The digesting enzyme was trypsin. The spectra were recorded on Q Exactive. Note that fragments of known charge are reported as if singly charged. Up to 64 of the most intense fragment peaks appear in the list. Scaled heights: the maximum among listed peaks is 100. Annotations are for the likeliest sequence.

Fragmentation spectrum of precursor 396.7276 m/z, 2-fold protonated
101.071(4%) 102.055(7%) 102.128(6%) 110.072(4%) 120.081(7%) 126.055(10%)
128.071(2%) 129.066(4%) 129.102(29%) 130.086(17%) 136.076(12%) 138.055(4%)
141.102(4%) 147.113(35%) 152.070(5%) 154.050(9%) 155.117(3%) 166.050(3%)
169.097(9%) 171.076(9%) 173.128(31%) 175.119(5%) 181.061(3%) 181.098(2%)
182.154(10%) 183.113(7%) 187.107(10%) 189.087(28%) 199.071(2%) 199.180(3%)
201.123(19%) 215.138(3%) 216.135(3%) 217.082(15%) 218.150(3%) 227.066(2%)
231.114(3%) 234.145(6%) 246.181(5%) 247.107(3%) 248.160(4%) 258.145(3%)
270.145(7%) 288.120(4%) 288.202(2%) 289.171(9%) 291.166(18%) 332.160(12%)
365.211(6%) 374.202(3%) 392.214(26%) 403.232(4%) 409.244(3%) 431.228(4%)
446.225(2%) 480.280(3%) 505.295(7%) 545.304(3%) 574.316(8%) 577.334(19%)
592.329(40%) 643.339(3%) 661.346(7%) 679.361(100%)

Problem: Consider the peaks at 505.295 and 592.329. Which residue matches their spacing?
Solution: That is a gap of 87.034, so it matches serine (S) (residue mass 87.032).

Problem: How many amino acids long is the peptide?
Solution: Its length is 8 residues.

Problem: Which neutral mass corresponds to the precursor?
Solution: Evaluating 2 × (m/z − 1.00728) gives 791.441 Da.

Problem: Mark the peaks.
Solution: 147.11: y_1 +K, 234.15: y_2 +S, 291.17: y_3 +G, 392.21: y_4 +T, 505.30: y_5 +L, 592.33: y_6 +S, 679.36: y_7 +S, 201.12: b_2 +IS, 129.10: y_1-H2O, 130.09: y_1-NH3, 216.14: y_2-H2O, 374.20: y_4-H2O, 574.32: y_6-H2O, 661.35: y_7-H2O, 183.11: b_2-H2O, 270.15: b_3-H2O, 173.13: a_2, 215.14: internal-LT

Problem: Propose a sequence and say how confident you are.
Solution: ISSLTGSK
Certainty: 0.99
Lower-ranked matches: none

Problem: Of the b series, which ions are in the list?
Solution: b2.